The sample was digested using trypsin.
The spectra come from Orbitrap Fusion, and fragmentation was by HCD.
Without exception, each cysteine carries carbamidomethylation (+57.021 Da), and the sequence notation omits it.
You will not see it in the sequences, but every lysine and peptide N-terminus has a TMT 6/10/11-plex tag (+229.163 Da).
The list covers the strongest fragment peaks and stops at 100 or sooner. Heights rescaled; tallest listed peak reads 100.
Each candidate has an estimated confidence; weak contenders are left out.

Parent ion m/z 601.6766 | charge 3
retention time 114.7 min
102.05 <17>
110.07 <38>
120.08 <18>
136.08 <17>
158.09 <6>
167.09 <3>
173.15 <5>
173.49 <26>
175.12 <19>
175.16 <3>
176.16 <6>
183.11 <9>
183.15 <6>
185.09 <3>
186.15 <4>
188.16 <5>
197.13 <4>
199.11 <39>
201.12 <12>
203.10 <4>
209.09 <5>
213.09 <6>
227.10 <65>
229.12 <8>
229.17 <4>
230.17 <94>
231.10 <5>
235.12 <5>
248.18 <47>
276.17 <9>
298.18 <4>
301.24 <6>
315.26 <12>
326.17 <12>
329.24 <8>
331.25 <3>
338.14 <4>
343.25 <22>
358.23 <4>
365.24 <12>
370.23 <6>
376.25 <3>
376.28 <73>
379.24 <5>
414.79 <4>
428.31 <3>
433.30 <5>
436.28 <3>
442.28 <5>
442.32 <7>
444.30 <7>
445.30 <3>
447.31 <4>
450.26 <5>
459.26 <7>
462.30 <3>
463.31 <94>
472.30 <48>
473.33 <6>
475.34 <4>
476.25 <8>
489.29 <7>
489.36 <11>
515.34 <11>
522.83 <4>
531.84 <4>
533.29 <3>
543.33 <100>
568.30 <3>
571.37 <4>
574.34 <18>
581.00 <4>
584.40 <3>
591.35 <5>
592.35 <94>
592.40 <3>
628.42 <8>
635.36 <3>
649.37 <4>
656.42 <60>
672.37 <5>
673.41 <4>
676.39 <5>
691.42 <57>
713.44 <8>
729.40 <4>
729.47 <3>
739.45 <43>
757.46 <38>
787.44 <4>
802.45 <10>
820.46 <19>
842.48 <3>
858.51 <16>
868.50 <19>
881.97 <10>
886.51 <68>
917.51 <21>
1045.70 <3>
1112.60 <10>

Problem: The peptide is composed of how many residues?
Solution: The peptide has 12 residues.

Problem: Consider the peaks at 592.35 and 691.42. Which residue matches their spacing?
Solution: They sit 99.07 apart, and that matches valine (V) (residue mass 99.07).

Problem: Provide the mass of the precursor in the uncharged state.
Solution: The calculation (m/z − 1.00728) × 3 returns 1802.008 Da.

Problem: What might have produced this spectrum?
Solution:
  LEAITEPEVESK (prob. 0.99)

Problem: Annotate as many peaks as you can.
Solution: 376.28 y1, 463.31 y2, 592.35 y3, 691.42 y4, 820.46 y5, 917.51 y6, 459.26 y6++, 343.25 b1, 472.30 b2, 543.33 b3, 656.42 b4, 757.46 b5, 886.51 b6, 1112.60 b8, 445.30 y2-H2O, 574.34 y3-H2O, 673.41 y4-H2O, 802.45 y5-H2O, 450.26 y6-H2O++, 739.45 b5-H2O, 868.50 b6-H2O, 315.26 a1, 444.30 a2, 515.34 a3, 628.42 a4, 729.47 a5, 858.51 a6, 199.11 EP-CO internal, 201.12 EV-CO internal, 203.10 TE-CO internal, 209.09 EP-H2O internal, 213.09 TE-H2O internal, 227.10 EP internal, 229.12 EV internal, 231.10 TE internal, 326.17 PEV internal, 102.05 imm(E), 230.17 cleaved tag